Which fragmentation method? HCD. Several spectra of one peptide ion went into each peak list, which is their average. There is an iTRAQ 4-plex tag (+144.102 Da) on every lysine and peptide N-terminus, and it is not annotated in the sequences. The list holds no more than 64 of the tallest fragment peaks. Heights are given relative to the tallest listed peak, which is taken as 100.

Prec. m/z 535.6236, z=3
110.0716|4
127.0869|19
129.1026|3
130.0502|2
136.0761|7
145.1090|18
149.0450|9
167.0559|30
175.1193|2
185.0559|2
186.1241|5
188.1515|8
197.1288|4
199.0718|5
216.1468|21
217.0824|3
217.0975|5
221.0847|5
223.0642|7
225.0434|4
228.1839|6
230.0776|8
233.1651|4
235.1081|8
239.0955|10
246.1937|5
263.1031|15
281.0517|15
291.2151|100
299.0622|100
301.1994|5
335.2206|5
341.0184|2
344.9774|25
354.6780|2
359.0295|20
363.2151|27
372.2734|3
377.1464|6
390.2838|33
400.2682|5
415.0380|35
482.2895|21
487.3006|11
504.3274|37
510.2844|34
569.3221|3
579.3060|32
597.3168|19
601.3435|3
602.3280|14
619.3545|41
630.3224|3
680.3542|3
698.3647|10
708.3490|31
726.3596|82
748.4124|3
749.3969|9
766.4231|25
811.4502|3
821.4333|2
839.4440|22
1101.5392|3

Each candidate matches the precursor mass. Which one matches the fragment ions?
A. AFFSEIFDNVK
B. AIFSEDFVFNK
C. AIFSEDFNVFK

Option A, AFFSEIFDNVK. b and y ions matched in the spectrum: 12 for A, 2 for B and 2 for C.

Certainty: 99%
Ion assignments: 291.2151 (y1), 726.3596 (b5), 619.3545 (y4), 504.3274 (y3), 510.2844 (b3), 390.2838 (y2), 579.3060 (b4-H2O), 708.3490 (b5-H2O), 363.2151 (b2), 766.4231 (y5), 839.4440 (b6), 216.1468 (b1), 482.2895 (a3), 597.3168 (b4), 145.1090 (tag ion), 263.1031 (internal FD), 602.3280 (y4-NH3), 487.3006 (y3-NH3), 698.3647 (a5), 749.3969 (y5-NH3), 188.1515 (a1), 230.0776 (internal DN), 235.1081 (internal FS), 377.1464 (internal FDN), 199.0718 (internal SE-H2O), 217.0975 (internal FS-H2O), 335.2206 (a2), 569.3221 (a4), 811.4502 (a6), 217.0824 (internal SE), 601.3435 (y4-H2O), 1101.5392 (b8), 748.4124 (y5-H2O), 372.2734 (y2-H2O), 821.4333 (b6-H2O)